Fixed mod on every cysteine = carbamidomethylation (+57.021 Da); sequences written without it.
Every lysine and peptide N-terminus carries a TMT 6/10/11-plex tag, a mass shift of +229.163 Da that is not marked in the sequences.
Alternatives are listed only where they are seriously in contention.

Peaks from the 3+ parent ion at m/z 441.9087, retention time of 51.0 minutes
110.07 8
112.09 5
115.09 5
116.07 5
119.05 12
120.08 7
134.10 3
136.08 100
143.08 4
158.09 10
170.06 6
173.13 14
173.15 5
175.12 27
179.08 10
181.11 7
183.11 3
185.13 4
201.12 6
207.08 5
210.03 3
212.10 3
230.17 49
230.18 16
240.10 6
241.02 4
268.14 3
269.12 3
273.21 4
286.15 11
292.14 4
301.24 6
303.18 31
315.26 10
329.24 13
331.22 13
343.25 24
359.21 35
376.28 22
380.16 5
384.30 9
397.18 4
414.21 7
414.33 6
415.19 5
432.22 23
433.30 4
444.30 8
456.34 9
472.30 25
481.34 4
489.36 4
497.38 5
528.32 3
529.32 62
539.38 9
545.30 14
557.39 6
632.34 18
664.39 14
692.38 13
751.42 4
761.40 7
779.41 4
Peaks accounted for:
- 175.12: y1 +R
- 303.18: y2 +Q
- 432.22: y3 +E
- 545.30: y4 +L
- 632.34: y5 +S
- 359.21: b1 +E
- 472.30: b2 +L
- 529.32: b3 +G
- 692.38: b4 +Y
- 779.41: b5 +S
- 158.09: y1-NH3
- 286.15: y2-NH3
- 414.21: y3-H2O
- 415.19: y3-NH3
- 761.40: b5-H2O
- 331.22: a1
- 444.30: a2
- 664.39: a4
- 751.42: a5
- 173.13: internal SL-CO
- 183.11: internal SL-H2O
- 201.12: internal SL
- 112.09: immonium R-NH3
- 136.08: immonium Y
- 230.17: intact tag
Rank 1: ELGYSLEQR
ID confidence: confident
Modifications: only the fixed ones | Elemental formula: C55[13C]4H95N14[15N]O19 | Monoisotopic mass: 1322.7033 Da | Precursor mass error: +0.7 ppm | Backbone bonds with an ion: 8 of 8 | Measured neutral mass: 1322.704 Da | Order not shown by the fragments: none

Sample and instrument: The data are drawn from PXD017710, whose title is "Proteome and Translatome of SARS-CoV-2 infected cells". The sample analysed here came from Homo sapiens. Sample details: run type: fraction series; material: cells; fraction: 2. Peptides were generated by digestion with trypsin. Instrument = Q Exactive HF; fragmentation = HCD.